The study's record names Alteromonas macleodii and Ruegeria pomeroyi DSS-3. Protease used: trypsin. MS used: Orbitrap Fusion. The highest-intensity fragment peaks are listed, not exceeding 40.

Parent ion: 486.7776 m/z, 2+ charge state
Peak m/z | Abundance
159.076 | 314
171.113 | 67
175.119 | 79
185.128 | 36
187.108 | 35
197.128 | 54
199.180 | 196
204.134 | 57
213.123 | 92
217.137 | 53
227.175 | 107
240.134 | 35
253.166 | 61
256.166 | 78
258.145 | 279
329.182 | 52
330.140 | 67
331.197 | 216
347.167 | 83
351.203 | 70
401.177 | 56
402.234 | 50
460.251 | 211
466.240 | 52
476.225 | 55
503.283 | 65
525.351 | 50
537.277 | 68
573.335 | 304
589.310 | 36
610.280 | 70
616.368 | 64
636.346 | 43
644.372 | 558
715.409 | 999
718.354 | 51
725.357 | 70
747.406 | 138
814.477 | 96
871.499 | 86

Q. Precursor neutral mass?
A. The value is 971.541 Da, the product of (m/z − 1.00728) and 2.

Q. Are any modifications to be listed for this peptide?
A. No modification to report.

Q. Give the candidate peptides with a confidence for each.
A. TGVAALLRGD
Match confidence: confident, 99%

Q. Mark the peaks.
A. 347.17 = y3; 460.25 = y4; 573.34 = y5; 644.37 = y6; 715.41 = y7; 814.48 = y8; 871.50 = y9; 159.08 = b2; 258.15 = b3; 329.18 = b4; 330.14 = y3-NH3; 240.13 = b3-H2O; 171.11 = int(VA); 185.13 = int(AL); 199.18 = int(LL-CO); 227.18 = int(LL); 256.17 = int(AAL)
Likely also present: REDPVAGVVAFSGR, 3+, precursor 487.26. Ions: 175.12 = y1; 401.18 = b3; 466.24 = y4; 537.28 = y5; 636.35 = y6; 725.36 = b7